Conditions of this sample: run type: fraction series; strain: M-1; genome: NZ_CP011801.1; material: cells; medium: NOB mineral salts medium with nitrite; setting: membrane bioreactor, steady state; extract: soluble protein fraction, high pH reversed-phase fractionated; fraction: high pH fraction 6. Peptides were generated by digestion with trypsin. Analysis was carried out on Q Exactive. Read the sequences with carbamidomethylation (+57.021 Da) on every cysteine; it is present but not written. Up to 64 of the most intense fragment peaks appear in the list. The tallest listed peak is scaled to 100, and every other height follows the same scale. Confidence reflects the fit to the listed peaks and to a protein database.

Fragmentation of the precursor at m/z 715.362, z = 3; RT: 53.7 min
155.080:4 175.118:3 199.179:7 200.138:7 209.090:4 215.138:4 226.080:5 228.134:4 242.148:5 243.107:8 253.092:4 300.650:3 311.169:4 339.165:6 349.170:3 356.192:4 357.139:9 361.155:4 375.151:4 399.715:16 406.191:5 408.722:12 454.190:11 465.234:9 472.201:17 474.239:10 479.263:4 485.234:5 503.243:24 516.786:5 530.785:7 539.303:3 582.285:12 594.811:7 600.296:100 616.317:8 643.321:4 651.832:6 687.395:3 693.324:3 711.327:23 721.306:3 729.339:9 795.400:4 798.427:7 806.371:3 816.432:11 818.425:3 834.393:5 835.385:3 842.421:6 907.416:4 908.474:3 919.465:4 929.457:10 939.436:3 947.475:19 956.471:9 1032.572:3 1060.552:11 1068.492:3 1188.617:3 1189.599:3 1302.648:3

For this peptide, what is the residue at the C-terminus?
Lysine [K].

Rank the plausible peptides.
- LLHDHVTMLQNIEPPGSDK 99%

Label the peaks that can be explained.
155.080 int(PG), 199.179 a2, 200.138 int(NI-CO), 228.134 int(NI), 242.148 int(LQ), 243.107 int(QN), 253.092 int(HD), 300.650 y6++, 339.165 int(PPGS), 349.170 y3, 356.192 int(LQN), 357.139 int(PGSD), 399.715 b7-H2O++, 406.191 y4, 408.722 b7++, 454.190 int(PPGSD), 465.234 b8-H2O++, 474.239 b8++, 479.263 b4, 485.234 y5-H2O, 503.243 y5, 530.785 b9++, 582.285 y6-H2O, 594.811 b10++, 600.296 y6, 616.317 b5, 643.321 b11-NH3++, 651.832 b11++, 711.327 y7-H2O, 729.339 y7, 798.427 b7-H2O, 816.432 b7, 842.421 y8, 929.457 b8-H2O, 939.436 y9-NH3, 947.475 b8, 956.471 y9, 1060.552 b9, 1188.617 b10, 1302.648 b11

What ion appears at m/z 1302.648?
Assignment for m/z 1302.648: b11, i.e. the first 11 residues (LLHDHVTMLQN), charge 1+.

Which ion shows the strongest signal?
m/z 600.296 is y6: the last 6 residues (PPGSDK), charge 1+.